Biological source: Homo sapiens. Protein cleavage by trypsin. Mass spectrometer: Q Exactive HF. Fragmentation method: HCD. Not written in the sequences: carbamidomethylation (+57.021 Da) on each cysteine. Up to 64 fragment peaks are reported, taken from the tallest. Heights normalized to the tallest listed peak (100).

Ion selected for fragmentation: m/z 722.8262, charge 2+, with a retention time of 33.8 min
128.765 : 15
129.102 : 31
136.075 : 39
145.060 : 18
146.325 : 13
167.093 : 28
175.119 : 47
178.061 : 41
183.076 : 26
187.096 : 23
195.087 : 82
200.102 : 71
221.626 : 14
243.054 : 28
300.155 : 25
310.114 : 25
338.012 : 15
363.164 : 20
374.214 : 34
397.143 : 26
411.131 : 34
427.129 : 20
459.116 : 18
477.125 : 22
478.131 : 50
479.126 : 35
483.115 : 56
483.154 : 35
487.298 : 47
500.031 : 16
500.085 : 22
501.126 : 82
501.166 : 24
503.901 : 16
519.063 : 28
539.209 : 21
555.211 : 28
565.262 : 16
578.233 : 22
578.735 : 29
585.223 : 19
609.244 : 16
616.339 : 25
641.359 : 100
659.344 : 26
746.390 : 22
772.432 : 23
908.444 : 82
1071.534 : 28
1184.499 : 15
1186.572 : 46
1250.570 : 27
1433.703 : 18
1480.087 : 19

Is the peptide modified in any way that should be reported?
Yes, record oxidation on M6.

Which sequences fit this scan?
GHDSEM[Oxidation]IGDLQAR
Confidence: high

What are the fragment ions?
167.09 → a2
175.12 → y1
195.09 → b2
310.11 → b3
374.21 → y3
397.14 → b4
487.30 → y4
659.34 → y6
772.43 → y7
1071.53 → y10-CH4SO
1186.57 → y11-CH4SO
1250.57 → y11

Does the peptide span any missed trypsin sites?
The peptide contains none.